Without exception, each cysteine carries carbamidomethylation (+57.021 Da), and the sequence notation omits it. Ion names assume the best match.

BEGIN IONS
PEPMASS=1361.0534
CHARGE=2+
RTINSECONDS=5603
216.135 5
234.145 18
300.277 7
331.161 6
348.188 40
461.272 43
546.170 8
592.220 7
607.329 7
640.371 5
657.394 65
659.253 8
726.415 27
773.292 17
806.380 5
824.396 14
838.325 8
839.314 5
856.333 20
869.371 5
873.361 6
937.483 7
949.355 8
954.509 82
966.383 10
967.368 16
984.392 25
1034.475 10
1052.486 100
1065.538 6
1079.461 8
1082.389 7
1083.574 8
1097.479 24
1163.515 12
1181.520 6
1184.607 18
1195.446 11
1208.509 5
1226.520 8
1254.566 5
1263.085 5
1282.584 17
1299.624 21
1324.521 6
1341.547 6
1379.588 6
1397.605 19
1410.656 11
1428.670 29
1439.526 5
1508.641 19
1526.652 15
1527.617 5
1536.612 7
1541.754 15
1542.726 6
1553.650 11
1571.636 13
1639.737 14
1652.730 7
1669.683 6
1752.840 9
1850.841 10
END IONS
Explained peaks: {"y2": 234.145, "y3": 348.188, "y4": 461.272, "y6": 657.394, "y7": 824.396, "y9": 1052.486, "y10": 1181.520, "y11": 1282.584, "y12": 1397.605, "y13": 1526.652, "y14": 1639.737, "b6": 659.253, "b7": 773.292, "b9": 1082.389, "b10": 1195.446, "b11": 1324.521, "b12": 1439.526, "y2-H2O": 216.135, "y3-NH3": 331.161, "y6-NH3": 640.371, "y7-H3PO4": 726.415, "y7-H2O": 806.380, "y9-H3PO4": 954.509, "y9-H2O": 1034.475, "y10-H2O": 1163.515, "y11-H3PO4": 1184.607, "y12-H3PO4": 1299.624, "y12-H2O": 1379.588, "y13-H3PO4": 1428.670, "y13-H2O": 1508.641, "y14-H3PO4": 1541.754, "y16-H3PO4": 1850.841, "y16-NH3^2": 966.383, "b8-H3PO4": 856.333, "b9-H3PO4": 984.392, "b10-H3PO4": 1097.479, "b11-H3PO4": 1226.520, "b12-H3PO4": 1341.547, "b14-H3PO4": 1571.636, "internal-PMS(+79.97)PV": 592.220}
Call: IDEDGENT(+79.97)QIEDTEPMS(+79.97)PVLNSK (confident)
Elemental formula: C105H171N27O51P2S | Calculated monoisotopic mass: 2720.0813 Da | Explained intensity: 81% | Cleavages seen: 13 of 22 | Protein: TP53-binding protein 1 (TP53BP1, Q12888) | Residues: 536-558 | Order taken from the database: I1-E6, T8-Q9, P15-M16, P18-V19, S22-K23

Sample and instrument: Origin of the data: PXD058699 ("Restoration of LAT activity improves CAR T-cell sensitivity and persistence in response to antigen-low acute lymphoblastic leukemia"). Species sampled: Homo sapiens. The sample: strain: Jurkat (CD22BBz CAR clone) co-incubated with NALM6; material: cells; time: 15 min co-incubation; extract: phosphopeptides (TiO2 and Fe-NTA enrichment); fraction: high pH fraction 5. Proteolysis: trypsin. Setup: Q Exactive HF-X, HCD.